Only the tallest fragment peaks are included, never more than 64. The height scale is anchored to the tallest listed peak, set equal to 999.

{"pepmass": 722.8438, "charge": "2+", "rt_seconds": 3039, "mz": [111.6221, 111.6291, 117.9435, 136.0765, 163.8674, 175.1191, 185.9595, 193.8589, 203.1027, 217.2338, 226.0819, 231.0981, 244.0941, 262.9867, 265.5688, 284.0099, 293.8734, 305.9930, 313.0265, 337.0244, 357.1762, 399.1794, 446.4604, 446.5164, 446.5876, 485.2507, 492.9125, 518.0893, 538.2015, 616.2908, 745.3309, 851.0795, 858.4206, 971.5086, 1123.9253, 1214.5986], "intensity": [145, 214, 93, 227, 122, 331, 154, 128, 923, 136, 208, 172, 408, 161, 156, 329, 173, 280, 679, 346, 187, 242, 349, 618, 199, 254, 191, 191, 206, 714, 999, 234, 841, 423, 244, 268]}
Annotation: {"y1": 175.1191, "y3": 485.2507, "y4": 616.2908, "y5": 745.3309, "y6": 858.4206, "y7": 971.5086, "y9": 1214.5986, "b2": 231.0981, "a2": 203.1027, "int EN-H2O": 226.0819, "int EN": 244.0941, "int NEL": 357.1762, "imm(Y)": 136.0765}
ID: TENELLQ[+0.9840]MFYR (0.99)
Modifications: deamidation on Q7
Precursor mass error: +1.8 ppm
Intensity explained: 52%
Protein match: Coronin-2A (CORO2A, Q92828)
Residues: 479-489
Precursor neutral mass: 1443.673 Da

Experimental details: Source species: Homo sapiens. The peptides result from digestion with trypsin. Acquired with HCD fragmentation.